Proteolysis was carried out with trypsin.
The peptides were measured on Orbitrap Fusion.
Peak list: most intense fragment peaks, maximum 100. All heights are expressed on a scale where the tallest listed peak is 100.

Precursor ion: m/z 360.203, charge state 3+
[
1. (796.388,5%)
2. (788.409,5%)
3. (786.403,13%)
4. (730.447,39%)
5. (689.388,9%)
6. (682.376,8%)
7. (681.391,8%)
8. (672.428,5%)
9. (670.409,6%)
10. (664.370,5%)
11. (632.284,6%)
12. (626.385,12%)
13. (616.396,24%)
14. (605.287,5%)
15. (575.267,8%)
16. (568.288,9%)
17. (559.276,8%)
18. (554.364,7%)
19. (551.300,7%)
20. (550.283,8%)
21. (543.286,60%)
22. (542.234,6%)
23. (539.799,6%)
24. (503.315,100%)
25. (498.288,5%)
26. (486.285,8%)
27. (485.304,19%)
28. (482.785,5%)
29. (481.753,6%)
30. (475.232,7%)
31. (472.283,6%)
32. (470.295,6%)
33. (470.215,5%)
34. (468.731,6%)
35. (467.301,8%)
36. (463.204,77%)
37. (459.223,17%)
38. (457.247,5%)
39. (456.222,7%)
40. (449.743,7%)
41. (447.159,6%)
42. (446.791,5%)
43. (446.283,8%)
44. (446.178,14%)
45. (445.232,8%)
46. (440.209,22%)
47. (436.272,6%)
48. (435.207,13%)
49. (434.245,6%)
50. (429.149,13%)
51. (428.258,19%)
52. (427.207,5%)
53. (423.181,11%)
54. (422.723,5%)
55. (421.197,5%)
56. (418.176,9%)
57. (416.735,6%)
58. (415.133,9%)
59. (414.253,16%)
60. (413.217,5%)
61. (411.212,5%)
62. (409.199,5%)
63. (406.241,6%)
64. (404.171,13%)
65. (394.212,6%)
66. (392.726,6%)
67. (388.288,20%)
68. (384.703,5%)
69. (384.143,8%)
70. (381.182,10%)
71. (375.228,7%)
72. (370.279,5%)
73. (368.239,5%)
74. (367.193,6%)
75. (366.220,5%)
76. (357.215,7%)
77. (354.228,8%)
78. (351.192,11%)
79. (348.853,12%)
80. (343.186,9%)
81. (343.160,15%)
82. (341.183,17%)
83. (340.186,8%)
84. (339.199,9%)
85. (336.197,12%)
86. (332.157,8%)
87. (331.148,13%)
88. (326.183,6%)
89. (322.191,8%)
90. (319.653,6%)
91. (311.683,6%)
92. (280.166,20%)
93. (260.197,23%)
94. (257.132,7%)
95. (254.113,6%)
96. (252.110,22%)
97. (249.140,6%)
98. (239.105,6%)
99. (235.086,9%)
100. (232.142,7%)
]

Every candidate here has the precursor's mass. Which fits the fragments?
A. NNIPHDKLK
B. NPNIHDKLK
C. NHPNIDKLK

C, which is NHPNIDKLK. Looking at matched b and y ions, we get 4 for A, 4 for B and 9 for C.

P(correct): 0.99
Marked peaks: 260.197 = y2; 388.288 = y3; 503.315 = y4; 616.396 = y5; 730.447 = y6; 414.253 = y7 2+; 482.785 = y8 2+; 322.191 = y8 3+; 252.110 = b2; 463.204 = b4; 370.279 = y3-H2O; 485.304 = y4-H2O; 486.285 = y4-NH3; 357.215 = y6-NH3 2+; 235.086 = b2-NH3; 331.148 = b3-H2O; 446.178 = b4-NH3; 435.207 = a4; 343.160 = internal NID; 470.295 = internal IDKL; 681.391 = internal PNIDKL